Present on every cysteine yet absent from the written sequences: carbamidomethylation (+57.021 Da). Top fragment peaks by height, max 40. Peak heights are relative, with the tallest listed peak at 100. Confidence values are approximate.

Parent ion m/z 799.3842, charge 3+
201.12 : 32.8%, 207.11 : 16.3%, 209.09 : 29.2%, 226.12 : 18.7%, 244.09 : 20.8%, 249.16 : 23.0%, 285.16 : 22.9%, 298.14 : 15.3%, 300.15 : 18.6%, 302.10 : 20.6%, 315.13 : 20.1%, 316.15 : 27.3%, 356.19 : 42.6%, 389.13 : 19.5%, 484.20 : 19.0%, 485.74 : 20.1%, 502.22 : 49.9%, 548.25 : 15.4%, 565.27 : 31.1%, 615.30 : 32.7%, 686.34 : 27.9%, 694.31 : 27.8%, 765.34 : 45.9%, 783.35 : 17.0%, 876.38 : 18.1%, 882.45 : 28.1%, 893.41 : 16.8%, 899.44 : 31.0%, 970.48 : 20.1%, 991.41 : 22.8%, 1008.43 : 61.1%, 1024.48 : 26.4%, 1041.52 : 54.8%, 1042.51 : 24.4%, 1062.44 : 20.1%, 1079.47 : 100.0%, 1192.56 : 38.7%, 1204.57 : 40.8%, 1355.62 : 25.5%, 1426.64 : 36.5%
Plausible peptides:
* LSDADIANVAAYIADQAENNKW(+3.99): 90%
Calculated monoisotopic mass: 2395.1292 Da
Measured neutral mass: 2395.131 Da
Residues the ladder does not order: L1-S2, A4-D5, N8-V9, N20-K21
Ion assignments:
  1079.47 y9
  1008.43 y8
  1041.52 b11
  502.22 b5
  765.34 y6
  1204.57 b12
  1192.56 y10
  1426.64 y12
  201.12 b2
  615.30 b6
  565.27 y4
  899.44 b9
  209.09 y1
  686.34 b7
  694.31 y5
  316.15 b3
  1024.48 b11-NH3
  1355.62 y11
  285.16 internal ANV
  991.41 y8-NH3
  244.09 internal DQ
  302.10 internal DAD
  315.13 internal ADQ
  1062.44 y9-NH3
  970.48 b10
  389.13 internal SDAD
  484.20 b5-H2O
  226.12 y3²⁺
  300.15 internal ADI
  876.38 y7-NH3
  783.35 b8-NH3
  893.41 y7
  548.25 y4-NH3
  298.14 b3-H2O

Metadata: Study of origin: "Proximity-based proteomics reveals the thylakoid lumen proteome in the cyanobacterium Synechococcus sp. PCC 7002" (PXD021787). Organisms in this study: Synechococcus sp. and Picosynechococcus sp. PCC 7002. In vivo biotin-phenol/H2O2 labelling, bead-beating lysis in RIPA buffer, streptavidin bead enrichment, on-bead trypsin digestion, STAGE-tip desalting; nanoLC on BEH C18 with a 160 min gradient, Q Exactive HF-X top-12 DDA; MaxQuant LFQ. Experimental condition: strain: PCC 7002; material: cells; medium: A+ medium, 37 °C, continuous light; treatment: biotin-phenol 2.5 mM 30 min then H2O2 10 mM 1 min (APEX2 labelling); extract: streptavidin enrichment of biotinylated proteins, on-bead trypsin digest. Cleaved with trypsin. Instrument of acquisition: Q Exactive HF-X. Note that fragments of known charge are reported as if singly charged.